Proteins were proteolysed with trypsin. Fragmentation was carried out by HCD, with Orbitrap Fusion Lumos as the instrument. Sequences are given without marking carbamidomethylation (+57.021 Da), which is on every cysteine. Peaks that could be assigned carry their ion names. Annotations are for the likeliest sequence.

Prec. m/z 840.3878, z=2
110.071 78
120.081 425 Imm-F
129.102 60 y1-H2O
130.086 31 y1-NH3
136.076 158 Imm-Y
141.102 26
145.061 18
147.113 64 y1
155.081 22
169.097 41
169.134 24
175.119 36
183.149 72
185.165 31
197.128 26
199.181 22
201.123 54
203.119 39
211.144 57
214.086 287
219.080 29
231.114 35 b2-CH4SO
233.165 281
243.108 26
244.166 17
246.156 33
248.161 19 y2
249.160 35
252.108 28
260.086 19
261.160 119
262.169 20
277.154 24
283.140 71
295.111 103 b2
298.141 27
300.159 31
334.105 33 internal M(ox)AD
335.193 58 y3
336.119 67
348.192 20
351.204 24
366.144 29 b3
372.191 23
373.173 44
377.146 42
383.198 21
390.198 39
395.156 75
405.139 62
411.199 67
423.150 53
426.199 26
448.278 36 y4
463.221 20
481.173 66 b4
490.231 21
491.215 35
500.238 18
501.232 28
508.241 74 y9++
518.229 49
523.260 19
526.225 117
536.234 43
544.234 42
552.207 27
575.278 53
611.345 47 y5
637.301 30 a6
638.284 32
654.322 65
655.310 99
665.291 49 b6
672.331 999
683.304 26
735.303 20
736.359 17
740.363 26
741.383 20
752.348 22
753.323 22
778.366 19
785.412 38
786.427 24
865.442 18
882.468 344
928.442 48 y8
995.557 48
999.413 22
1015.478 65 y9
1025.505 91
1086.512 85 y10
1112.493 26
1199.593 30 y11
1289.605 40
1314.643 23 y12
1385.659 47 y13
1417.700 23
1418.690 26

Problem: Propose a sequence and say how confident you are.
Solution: FM(ox)ADIASGMEYLSTK
Assignment confidence: very high
Competing matches: nothing close

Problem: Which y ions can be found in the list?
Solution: y1, y2, y3, y4, y5, y8, y9, y10, y11, y12 and y13.

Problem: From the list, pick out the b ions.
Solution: b2, b3, b4 and b6.

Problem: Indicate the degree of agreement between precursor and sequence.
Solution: theoretical_mz=840.3864; error=+1.7 ppm.